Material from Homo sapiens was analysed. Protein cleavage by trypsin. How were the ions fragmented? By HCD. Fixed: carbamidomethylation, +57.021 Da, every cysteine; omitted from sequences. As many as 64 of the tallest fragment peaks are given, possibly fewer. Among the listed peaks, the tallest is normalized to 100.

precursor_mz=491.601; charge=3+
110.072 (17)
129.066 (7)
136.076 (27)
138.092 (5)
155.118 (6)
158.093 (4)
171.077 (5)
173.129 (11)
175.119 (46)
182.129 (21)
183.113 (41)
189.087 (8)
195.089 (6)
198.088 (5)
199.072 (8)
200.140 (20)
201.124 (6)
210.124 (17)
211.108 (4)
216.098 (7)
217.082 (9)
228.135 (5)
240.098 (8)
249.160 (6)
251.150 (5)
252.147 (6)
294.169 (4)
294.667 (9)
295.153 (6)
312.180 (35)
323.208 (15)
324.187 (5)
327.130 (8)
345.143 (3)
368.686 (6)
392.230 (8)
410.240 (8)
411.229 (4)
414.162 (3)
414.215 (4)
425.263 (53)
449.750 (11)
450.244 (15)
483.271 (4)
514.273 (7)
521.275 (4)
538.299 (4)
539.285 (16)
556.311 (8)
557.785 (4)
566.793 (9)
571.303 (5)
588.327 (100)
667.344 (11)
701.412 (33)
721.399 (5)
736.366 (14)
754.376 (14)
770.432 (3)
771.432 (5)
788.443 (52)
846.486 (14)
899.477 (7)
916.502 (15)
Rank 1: QVLSQ(+0.98)QSLYLHR (confidence 0.75); QVLSQQ(+0.98)SLYLHR (confidence 0.20)
Localization is not certain.
Neutral mass: 1471.781 Da
Peak identities, assuming the first:
110.072 (17) = imm. H
129.066 (7) = unknown
136.076 (27) = imm. Y
138.092 (5) = unknown
155.118 (6) = unknown
158.093 (4) = y1-17
171.077 (5) = unknown
173.129 (11) = int LS-28
175.119 (46) = y1
182.129 (21) = unknown
183.113 (41) = int LS-18
189.087 (8) = int SQ(+0.98)-28
195.089 (6) = unknown
198.088 (5) = int QS-18
199.072 (8) = int SQ(+0.98)-18
200.140 (20) = a2
201.124 (6) = int LS
210.124 (17) = b2-18
211.108 (4) = b2-17
216.098 (7) = int QS
217.082 (9) = int SQ(+0.98)
228.135 (5) = b2
240.098 (8) = unknown
249.160 (6) = unknown
251.150 (5) = int LH
252.147 (6) = unknown
294.169 (4) = y2-18
294.667 (9) = y4^2
295.153 (6) = y2-17
312.180 (35) = y2
323.208 (15) = b3-18
324.187 (5) = unknown
327.130 (8) = int SQ(+0.98)Q-18
345.143 (3) = int SQ(+0.98)Q
368.686 (6) = unknown
392.230 (8) = unknown
410.240 (8) = b4-18
411.229 (4) = b4-17
414.162 (3) = unknown
414.215 (4) = int YLH
425.263 (53) = y3
449.750 (11) = y7-18^2
450.244 (15) = y7-17^2
483.271 (4) = unknown
514.273 (7) = y8-18^2
521.275 (4) = unknown
538.299 (4) = unknown
539.285 (16) = b5-18
556.311 (8) = unknown
557.785 (4) = y9-18^2
566.793 (9) = y9^2
571.303 (5) = y4-17
588.327 (100) = y4
667.344 (11) = b6-18
701.412 (33) = y5
721.399 (5) = unknown
736.366 (14) = unknown
754.376 (14) = b7-18
770.432 (3) = y6-18
771.432 (5) = unknown
788.443 (52) = y6
846.486 (14) = unknown
899.477 (7) = y7-17
916.502 (15) = y7